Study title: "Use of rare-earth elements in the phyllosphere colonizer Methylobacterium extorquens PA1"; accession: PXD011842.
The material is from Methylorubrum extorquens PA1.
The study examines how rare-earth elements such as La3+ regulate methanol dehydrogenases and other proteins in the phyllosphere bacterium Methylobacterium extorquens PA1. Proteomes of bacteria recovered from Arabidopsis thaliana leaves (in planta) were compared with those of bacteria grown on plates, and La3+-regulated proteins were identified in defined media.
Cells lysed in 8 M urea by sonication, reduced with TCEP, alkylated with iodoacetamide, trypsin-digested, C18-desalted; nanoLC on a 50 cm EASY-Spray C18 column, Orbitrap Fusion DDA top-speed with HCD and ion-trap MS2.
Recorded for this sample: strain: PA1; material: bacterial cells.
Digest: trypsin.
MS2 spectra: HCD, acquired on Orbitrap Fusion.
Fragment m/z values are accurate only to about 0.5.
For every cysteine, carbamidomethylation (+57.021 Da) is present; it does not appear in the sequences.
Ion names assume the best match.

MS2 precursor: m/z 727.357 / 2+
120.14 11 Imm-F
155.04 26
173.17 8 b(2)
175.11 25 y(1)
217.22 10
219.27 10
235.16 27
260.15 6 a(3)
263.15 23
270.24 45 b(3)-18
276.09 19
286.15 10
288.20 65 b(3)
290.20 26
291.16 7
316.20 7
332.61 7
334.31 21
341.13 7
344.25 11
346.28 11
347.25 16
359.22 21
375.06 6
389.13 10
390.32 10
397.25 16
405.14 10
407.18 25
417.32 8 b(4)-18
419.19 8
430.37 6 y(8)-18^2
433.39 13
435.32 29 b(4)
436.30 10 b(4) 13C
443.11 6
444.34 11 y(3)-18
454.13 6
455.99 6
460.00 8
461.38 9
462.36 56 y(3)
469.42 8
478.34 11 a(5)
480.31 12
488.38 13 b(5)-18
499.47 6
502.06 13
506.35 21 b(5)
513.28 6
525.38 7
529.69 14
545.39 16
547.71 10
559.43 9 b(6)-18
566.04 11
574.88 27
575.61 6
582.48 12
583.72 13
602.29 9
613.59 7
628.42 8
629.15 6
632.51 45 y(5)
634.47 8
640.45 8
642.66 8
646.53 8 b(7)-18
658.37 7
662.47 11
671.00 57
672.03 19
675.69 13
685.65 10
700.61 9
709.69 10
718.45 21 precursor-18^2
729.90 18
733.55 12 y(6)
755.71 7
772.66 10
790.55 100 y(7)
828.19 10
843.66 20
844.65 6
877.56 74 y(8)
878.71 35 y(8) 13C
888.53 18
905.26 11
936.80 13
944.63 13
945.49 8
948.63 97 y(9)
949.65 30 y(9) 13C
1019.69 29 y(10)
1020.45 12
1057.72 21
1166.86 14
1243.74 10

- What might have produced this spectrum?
  1. ATDFAASGTGLWTR (high, 99%)

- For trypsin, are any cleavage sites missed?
  No missed cleavages.

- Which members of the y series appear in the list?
  y1, y3, y5, y6, y7, y8, y9 and y10.